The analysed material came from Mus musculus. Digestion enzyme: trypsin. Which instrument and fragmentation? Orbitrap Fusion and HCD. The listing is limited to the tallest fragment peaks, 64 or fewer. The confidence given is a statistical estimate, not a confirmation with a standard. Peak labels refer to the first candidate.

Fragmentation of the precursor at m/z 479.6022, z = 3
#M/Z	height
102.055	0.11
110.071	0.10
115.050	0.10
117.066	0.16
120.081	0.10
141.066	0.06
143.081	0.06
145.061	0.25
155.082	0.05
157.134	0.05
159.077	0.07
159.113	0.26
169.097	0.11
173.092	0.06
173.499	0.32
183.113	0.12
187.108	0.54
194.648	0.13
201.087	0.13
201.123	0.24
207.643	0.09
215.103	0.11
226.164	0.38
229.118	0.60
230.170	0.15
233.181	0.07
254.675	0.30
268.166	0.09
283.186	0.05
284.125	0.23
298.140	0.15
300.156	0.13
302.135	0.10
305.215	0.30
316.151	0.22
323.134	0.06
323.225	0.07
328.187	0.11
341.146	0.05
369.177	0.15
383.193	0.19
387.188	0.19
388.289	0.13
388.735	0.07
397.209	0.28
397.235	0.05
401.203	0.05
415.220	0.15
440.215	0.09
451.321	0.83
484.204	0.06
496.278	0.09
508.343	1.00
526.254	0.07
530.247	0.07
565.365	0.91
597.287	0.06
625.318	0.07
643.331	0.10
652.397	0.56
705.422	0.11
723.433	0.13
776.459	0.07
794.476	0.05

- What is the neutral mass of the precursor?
  It comes to 1435.785 Da, via (m/z − 1.00728) × 3.

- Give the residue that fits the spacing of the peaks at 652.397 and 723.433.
  The gap amounts to 71.036; the matching residue is alanine (A) at residue mass 71.037.

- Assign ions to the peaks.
  102.055 immonium E, 115.050 int(GG), 117.066 int(SG-CO), 141.066 int(AS-H2O), 143.081 int(AA), 145.061 int(SG), 159.077 int(AS), 159.113 int(VS-CO), 169.097 int(VS-H2O), 173.092 int(EA-CO), 187.108 int(VS), 201.087 int(EA), 201.123 a2, 215.103 int(DV), 226.164 y1^2+, 229.118 b2, 254.675 y2^2+, 283.186 y3^2+, 284.125 int(DVS-H2O), 298.140 int(SVE-H2O), 300.156 int(VEA), 302.135 int(DVS), 305.215 intact tag, 316.151 int(SVE), 328.187 b3, 387.188 int(SVEA), 388.735 y6-H2O^2+, 397.209 b4-H2O, 401.203 int(DVSV), 415.220 b4, 451.321 y1, 496.278 b5-H2O, 508.343 y2, 565.365 y3, 625.318 b6-H2O, 643.331 b6, 652.397 y4, 705.422 y5-H2O, 723.433 y5, 776.459 y6-H2O, 794.476 y6

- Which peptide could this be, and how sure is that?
  1. IDVSVEAASGGK(tmtpro) [confident]

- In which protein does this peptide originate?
  Dihydrolipoyl dehydrogenase, mitochondrial (Dld, O08749), residues 289 to 300.